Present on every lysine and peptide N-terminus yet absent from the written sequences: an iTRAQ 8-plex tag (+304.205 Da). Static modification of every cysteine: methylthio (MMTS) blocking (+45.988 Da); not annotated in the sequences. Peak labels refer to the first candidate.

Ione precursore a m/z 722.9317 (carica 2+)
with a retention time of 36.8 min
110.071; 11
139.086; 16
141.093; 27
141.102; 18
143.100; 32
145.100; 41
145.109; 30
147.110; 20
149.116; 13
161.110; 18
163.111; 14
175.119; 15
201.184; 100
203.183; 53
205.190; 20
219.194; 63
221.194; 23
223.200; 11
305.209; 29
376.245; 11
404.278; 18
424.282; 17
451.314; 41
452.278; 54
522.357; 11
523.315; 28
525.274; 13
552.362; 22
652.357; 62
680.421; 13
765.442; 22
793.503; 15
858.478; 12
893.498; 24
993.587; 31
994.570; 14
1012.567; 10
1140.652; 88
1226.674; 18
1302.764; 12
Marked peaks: {"652.357": "b3+", "452.278": "b1+", "451.314": "y1+", "993.587": "y6+", "305.209": "tag ion", "523.315": "b2+", "893.498": "b5+", "552.362": "y2+", "765.442": "b4+", "424.282": "a1+", "793.503": "y4+", "680.421": "y3+"}
Putative peptide: FAEIQTK
ID confidence: firm
Modifications: only the fixed ones
Monoisotopic mass: 1443.8547 Da
Precursor error: -4.0 ppm
Bond coverage: 6 of 6
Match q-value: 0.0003
Observed mass: 1443.849 Da

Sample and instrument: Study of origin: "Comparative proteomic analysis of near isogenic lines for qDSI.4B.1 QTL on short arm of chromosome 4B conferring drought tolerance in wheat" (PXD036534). Sample source (organism): Triticum aestivum. Experimental condition: strain: near-isogenic line pair qDSI.4B.1-8; material: flag leaf; time: 7 days after anthesis; fraction: 8. Protease used: trypsin. Data acquired on Q Exactive HF.